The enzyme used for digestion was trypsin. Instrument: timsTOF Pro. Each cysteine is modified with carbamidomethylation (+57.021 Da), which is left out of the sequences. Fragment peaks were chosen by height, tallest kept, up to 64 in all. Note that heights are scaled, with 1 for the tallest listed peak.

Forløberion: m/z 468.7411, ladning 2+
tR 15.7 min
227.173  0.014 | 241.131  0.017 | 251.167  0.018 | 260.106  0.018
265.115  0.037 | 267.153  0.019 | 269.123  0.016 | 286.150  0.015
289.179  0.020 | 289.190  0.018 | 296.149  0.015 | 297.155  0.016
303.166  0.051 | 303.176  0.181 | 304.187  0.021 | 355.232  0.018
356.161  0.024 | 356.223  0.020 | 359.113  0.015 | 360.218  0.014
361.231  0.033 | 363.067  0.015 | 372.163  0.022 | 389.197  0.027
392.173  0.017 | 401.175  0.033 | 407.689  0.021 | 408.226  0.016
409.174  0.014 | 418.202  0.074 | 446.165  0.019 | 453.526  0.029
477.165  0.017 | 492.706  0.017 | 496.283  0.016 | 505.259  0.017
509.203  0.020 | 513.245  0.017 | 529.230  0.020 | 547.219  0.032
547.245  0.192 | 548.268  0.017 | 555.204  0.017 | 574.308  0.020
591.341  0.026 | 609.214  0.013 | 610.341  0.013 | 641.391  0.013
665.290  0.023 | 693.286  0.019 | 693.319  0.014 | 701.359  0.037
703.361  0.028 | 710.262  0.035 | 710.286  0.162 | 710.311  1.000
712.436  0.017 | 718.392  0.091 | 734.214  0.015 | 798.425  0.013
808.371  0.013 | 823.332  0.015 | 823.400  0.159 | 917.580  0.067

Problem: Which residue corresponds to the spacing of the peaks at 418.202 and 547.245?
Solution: Subtraction gives 129.043, which matches the residue mass of glutamate (E) (129.043).

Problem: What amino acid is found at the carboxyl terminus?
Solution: Arginine, i.e. R.

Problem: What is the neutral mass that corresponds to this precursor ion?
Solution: From (m/z − 1.00728) × 2 we get 935.468 Da.

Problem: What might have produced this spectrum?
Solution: IIYEDQR
Confidence: 99%

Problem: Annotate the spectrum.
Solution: b2 (227.17); y2-17 (286.15); y2 (303.18); y3-17 (401.18); y3 (418.20); y4-18 (529.23); y4 (547.25); y5-17 (693.29); y5 (710.31); y6 (823.40)

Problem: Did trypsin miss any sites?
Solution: No, none.